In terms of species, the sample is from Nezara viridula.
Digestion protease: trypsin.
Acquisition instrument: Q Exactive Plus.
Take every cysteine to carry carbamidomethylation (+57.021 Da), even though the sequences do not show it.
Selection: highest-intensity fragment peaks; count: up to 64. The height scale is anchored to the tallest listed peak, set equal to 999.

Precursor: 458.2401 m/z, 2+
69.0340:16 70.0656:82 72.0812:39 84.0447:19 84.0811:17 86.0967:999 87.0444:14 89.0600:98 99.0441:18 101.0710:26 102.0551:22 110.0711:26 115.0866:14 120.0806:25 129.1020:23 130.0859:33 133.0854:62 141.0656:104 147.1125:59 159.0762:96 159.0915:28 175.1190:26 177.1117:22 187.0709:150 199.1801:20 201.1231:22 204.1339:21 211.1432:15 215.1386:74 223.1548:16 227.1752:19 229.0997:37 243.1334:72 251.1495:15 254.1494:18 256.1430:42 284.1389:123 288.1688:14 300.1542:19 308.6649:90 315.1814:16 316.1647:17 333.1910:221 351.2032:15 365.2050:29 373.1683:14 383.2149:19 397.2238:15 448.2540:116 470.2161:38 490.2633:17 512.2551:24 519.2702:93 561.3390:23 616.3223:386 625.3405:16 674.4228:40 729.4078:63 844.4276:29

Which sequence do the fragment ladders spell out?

The precursor's neutral mass is 914.466 Da, given m/z 458.2401 and charge 2+.

y ladder, read from the C-terminal end, beginning with water plus a proton (19.018):
y1 147.1125: +128.0947 = K
y2 333.1910: +186.0785 = W
y3 519.2702: +186.0792 = W
y4 616.3223: +97.0521 = P
y5 729.4078: +113.0855 = L/I
y6 844.4276: +115.0198 = D
The whole peptide (MH+) lies 71.05 above the last y ion, matching A

b series, N-terminal residue first, counted from a proton (1.007):
b? 187.0709: +186.0636 = a gap (could be W, or A + D, or E + G, in either order)
b? 300.1542: +113.0833 = L/I

We match the spectrum to ADLPWWK, calculated mass 914.465 Da. Telling L from I takes more than these masses.

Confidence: confident
Annotated peaks: 70.0656 [P immonium]; 84.0811 [K-17 immonium]; 86.0967 [L/I immonium]; 129.1020 [y1-18]; 130.0859 [y1-17]; 147.1125 [y1]; 159.0762 [a2]; 159.0915 [W immonium]; 187.0709 [b2]; 211.1432 [int. LP]; 256.1430 [int. PW-28]; 284.1389 [int. PW]; 300.1542 [b3]; 308.6649 [y4(2+)]; 315.1814 [y2-18]; 316.1647 [y2-17]; 333.1910 [y2]; 365.2050 [y5(2+)]; 397.2238 [int. LPW]; 470.2161 [int. PWW]; 519.2702 [y3]; 616.3223 [y4]; 729.4078 [y5]; 844.4276 [y6]